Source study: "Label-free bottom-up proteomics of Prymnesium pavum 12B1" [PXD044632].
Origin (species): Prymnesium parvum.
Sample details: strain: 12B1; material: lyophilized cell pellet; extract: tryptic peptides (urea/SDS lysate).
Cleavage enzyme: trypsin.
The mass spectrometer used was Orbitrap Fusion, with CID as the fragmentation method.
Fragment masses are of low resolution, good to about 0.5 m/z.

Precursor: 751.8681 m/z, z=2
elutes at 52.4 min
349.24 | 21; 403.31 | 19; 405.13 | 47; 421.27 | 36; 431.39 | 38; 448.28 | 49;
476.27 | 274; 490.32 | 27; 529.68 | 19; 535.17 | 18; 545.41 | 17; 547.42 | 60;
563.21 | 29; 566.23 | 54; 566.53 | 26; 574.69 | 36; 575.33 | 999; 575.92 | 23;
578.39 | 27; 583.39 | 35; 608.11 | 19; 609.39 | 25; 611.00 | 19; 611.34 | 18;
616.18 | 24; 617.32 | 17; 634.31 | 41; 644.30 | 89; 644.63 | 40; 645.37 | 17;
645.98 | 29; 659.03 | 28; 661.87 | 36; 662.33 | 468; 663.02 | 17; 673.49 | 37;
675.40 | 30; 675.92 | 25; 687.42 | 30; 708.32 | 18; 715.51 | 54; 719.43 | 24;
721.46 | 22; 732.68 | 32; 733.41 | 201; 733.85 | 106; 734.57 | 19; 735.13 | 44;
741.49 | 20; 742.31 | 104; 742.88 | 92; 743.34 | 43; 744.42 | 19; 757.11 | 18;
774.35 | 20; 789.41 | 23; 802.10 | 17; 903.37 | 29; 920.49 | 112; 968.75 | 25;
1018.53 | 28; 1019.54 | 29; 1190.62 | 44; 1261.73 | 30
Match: QLAGNVMNGQSVER
Probability correct: 0.90
Theoretical neutral mass: 1501.7307 Da
Explained intensity: 13%
Cleavages seen: 8 of 13
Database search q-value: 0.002
Taxon: Prymnesium parvum
Stretches of unproven order: Q1-L2, G4-N5, G9-Q10, V12-R14
Explained peaks:
* 403.31 = y3
* 490.32 = y4
* 675.40 = y6
* 789.41 = y7
* 920.49 = y8
* 1019.54 = y9
* 1190.62 = y11
* 1261.73 = y12
* 583.39 = b6
* 903.37 = y8-NH3
* 566.23 = b6-NH3
* 742.88 = precursor-H2O^2